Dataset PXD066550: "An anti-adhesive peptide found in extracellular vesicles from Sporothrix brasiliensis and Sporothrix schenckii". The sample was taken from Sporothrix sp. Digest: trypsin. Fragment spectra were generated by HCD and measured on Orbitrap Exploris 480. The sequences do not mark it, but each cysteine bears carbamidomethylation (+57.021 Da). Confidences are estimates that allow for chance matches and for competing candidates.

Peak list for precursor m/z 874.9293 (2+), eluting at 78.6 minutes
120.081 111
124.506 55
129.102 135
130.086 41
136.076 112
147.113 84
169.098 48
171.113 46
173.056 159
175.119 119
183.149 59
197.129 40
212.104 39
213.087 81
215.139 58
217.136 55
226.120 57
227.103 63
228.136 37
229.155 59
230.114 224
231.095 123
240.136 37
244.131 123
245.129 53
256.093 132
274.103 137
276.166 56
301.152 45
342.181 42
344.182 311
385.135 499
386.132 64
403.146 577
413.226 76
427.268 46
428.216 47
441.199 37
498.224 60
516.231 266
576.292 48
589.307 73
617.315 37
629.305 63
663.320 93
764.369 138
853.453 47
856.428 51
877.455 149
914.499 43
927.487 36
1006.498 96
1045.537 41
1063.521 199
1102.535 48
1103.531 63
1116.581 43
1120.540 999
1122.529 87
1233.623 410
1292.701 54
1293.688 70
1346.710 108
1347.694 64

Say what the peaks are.
  175.119 y1
  276.166 y2
  413.226 y3
  576.292 y4
  663.320 y5
  764.369 y6
  877.455 y7
  1006.498 y8
  1063.521 y9
  1120.540 y10
  1233.623 y11
  617.315 y11^2
  1346.710 y12
  173.056 b1
  274.103 b2
  403.146 b3
  516.231 b4
  1102.535 y10-H2O
  256.093 b2-H2O
  385.135 b3-H2O
  498.224 b4-H2O
  171.113 internal-LG
  197.129 internal-LT-H2O
  213.087 internal-TE-H2O
  215.139 internal-LT
  228.136 internal-LGG
  231.095 internal-TE
  344.182 internal-TEL
  136.076 Imm-Y
  1103.531 y10-H2O isotope

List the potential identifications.
[+43.0058]-ETELLGGELTSYHTR (0.90)

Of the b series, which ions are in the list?
b1, b2, b3 and b4.